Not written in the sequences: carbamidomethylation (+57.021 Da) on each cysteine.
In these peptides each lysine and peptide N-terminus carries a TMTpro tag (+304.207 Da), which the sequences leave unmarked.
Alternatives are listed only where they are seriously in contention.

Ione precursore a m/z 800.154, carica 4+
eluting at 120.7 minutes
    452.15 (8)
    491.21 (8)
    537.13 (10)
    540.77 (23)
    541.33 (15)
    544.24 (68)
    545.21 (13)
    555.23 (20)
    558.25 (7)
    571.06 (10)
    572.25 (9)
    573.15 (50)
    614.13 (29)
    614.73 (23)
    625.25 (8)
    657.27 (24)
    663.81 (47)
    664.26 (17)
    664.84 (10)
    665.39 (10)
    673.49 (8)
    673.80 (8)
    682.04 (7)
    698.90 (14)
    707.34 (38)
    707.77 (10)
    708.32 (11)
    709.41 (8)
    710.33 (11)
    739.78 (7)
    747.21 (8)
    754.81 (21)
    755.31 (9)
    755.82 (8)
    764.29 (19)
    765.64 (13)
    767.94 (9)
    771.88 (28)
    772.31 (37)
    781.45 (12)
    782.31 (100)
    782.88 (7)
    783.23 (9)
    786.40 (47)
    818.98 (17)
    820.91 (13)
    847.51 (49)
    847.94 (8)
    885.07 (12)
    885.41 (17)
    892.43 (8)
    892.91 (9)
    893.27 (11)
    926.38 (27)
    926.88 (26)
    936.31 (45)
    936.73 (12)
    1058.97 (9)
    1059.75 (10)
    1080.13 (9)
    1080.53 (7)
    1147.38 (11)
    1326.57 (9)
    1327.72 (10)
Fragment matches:
544.24  y5
657.27  y6 +L
786.40  y7 +E
885.41  y8 +V
625.25  y11++ +EFS
673.80  y12++ +P
754.81  y13++ +Y
818.98  y14++ +Q
892.91  y15++ +F
936.31  y16++ +S
1058.97  y18++ +FV
1080.53  b7
1326.57  b9 +FV
663.81  b9++
707.34  b10++ +S
926.38  b13++ +FQY
747.21  b4-H2O
545.21  y5 isotope
Hits:
* EIM[+15.9949]ASEVFVSFQYPEFSVELPNTGR selected as M+1 (90%)
Modified residues: oxidation on M3
Elemental formula: C139[13C]7H219N31[15N]2O45S
Calculated monoisotopic mass: 3195.5759 Da
Bond coverage: 11 of 24
Measured neutral mass: 3196.587 Da (M+1 peak)
Order not fixed by the main ion series: E1-V7, F8-V9, E15-S17, P21-R25

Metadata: This one is from Macaca mulatta. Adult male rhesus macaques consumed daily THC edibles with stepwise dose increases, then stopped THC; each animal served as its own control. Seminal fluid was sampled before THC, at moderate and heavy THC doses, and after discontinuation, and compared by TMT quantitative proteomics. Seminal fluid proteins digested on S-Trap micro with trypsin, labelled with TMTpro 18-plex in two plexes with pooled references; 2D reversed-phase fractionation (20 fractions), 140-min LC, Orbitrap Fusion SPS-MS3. The sample: run type: fraction series; material: seminal fluid; mixed conditions: pre-THC, moderate THC, heavy THC and post-discontinuation samples plus pooled reference. The protein sample was treated with trypsin for digestion. The experiment used Orbitrap Fusion as its mass spectrometer. Expect fragment mass errors of up to 0.5 m/z.